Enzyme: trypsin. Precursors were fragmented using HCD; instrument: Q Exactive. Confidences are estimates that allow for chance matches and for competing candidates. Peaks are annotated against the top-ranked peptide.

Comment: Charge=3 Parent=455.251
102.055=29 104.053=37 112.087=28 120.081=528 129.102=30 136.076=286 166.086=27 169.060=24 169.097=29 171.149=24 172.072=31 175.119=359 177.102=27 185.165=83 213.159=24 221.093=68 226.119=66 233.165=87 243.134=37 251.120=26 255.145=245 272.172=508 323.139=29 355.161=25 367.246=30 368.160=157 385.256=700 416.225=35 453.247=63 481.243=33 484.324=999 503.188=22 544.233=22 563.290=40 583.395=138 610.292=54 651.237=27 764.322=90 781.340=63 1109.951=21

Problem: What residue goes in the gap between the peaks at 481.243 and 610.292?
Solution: The difference is 129.049, which corresponds to glutamate (E), residue mass 129.043.

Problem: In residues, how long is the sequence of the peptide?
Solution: 12 residues in total.

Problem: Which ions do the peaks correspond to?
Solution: [(175.12, "y_1 +R"), (272.17, "y_2 +P"), (385.26, "y_3 +I"), (484.32, "y_4 +V"), (583.40, "y_5 +V"), (221.09, "b_2 +YG"), (368.16, "b_3 +F"), (481.24, "b_4 +I"), (610.29, "b_5 +E"), (781.34, "b_7 +GN"), (255.15, "y_2-NH3"), (367.25, "y_3-H2O"), (764.32, "b_7-NH3"), (453.25, "a_4"), (172.07, "GN internal"), (185.17, "VI-CO internal"), (213.16, "VI internal"), (243.13, "IE internal"), (102.06, "immonium E"), (112.09, "immonium R-NH3"), (120.08, "immonium F"), (136.08, "immonium Y")]

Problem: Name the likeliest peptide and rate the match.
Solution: YGFIEGNVVIPR [0.99]